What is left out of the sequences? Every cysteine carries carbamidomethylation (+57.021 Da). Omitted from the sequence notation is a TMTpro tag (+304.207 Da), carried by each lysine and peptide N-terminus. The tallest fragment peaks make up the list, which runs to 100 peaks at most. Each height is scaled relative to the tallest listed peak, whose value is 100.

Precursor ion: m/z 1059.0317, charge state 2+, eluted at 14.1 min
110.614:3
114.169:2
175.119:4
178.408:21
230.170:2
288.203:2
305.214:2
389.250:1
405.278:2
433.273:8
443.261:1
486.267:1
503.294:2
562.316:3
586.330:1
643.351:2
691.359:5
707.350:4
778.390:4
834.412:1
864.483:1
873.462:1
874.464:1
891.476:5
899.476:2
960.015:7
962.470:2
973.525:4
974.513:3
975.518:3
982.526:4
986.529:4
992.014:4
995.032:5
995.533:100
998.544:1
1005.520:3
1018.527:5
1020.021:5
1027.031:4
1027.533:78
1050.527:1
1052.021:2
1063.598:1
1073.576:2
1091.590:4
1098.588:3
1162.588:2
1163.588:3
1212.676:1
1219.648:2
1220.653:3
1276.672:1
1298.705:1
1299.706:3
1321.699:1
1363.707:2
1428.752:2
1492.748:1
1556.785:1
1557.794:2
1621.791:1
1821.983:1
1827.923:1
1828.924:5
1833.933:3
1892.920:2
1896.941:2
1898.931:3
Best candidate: QEESITVQTM[+15.9949]M[+15.9949]NTLR (confidence 90%)
Modified residues: oxidation on M10 and oxidation on M11
Chemical formula: C80[13C]7H150N22[15N]2O32S2
Calculated mass: 2116.0465 Da
Explained intensity: 19%
Bonds covered: 11 of 14
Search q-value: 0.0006
Source protein: Secernin-1 (SCRN1, Q12765)
Species: Homo sapiens
Fragment matches: 175.119 (y1) | 288.203 (y2) | 305.214 (intact tag) | 389.250 (y3) | 405.278 (a1) | 433.273 (b1) | 486.267 (y4-NH3) | 503.294 (y4) | 562.316 (b2) | 586.330 (y5-CH4SO) | 691.359 (b3) | 778.390 (b4) | 834.412 (y7-CH4SO) | 873.462 (b5-H2O) | 874.464 (b5-H2O isotope) | 891.476 (b5) | 962.470 (y8-CH4SO) | 974.513 (b6-H2O) | 1027.031 (parent-CH4SO++) | 1050.527 (parent-NH3++) | 1063.598 (a7) | 1073.576 (b7-H2O) | 1091.590 (b7) | 1162.588 (y10-CH4SO) | 1163.588 (y10-CH4SO isotope) | 1219.648 (b8) | 1220.653 (b8 isotope)

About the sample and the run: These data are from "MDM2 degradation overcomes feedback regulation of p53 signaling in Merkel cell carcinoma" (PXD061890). Species of origin: Homo sapiens. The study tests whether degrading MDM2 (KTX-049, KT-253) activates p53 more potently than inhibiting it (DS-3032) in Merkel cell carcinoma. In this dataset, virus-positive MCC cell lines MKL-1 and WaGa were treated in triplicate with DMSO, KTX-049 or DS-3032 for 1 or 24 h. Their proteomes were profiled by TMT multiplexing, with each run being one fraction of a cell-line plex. Peptides were generated by digestion with trypsin. Tandem mass spectra were obtained on Orbitrap Fusion Lumos by means of HCD fragmentation.